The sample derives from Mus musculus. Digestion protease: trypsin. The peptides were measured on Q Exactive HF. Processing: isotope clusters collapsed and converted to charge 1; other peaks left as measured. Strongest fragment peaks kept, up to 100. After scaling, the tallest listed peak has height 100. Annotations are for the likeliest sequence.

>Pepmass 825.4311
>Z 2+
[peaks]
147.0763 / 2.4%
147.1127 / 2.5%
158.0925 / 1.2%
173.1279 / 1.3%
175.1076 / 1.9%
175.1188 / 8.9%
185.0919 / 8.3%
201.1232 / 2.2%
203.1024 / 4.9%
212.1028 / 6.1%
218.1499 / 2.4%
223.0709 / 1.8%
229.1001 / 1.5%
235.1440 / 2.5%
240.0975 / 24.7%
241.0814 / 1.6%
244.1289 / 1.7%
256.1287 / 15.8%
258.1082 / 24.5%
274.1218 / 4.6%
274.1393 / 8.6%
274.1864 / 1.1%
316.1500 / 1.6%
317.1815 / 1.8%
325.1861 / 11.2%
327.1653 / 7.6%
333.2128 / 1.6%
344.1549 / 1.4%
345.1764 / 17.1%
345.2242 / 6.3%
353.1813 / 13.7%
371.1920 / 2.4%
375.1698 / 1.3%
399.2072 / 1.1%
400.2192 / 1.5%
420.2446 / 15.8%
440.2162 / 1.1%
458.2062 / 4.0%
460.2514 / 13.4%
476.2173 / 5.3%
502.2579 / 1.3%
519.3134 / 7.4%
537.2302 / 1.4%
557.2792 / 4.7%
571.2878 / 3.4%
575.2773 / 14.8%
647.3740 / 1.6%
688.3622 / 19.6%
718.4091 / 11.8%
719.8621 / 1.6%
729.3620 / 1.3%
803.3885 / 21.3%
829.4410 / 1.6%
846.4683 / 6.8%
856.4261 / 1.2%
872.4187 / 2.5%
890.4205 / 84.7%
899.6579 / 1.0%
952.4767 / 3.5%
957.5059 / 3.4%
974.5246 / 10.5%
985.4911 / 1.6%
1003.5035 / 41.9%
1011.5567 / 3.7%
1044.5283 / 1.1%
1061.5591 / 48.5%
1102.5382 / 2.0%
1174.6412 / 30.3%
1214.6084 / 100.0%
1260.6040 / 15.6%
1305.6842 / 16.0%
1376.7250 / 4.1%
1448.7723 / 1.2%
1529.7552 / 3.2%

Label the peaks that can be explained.
ion	m/z
y1 +K	147.11
y3 +SV	333.21
y4 +S	420.24
y5 +V	519.31
y6 +Q	647.37
y7 +A	718.41
y8 +Q	846.47
y9 +Q	974.52
y10 +S	1061.56
y11 +L	1174.64
y12 +M	1305.68
y13 +A	1376.73
b2 +TT	203.10
b3 +A	274.14
b4 +A	345.18
b5 +M	476.22
y8-NH3	829.44
y9-NH3	957.51
y10-NH3	1044.53
b2-H2O	185.09
b3-H2O	256.13
b4-H2O	327.17
b5-H2O	458.21
b6-H2O	571.29
a2	175.11
a4	317.18
TAA internal	244.13
AAM internal	274.12
SQQ internal	344.15
TAAM internal	375.17

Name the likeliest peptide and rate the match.
TTAAMLSQQAQVSSVK
Confidence: near certain, 99%

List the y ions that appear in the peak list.
y1, y3, y4, y5, y6, y7, y8, y9, y10, y11, y12 and y13.

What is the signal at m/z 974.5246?
m/z 974.5246 is due to y9, that is, the last 9 residues (QQAQVSSVK), charge 1+.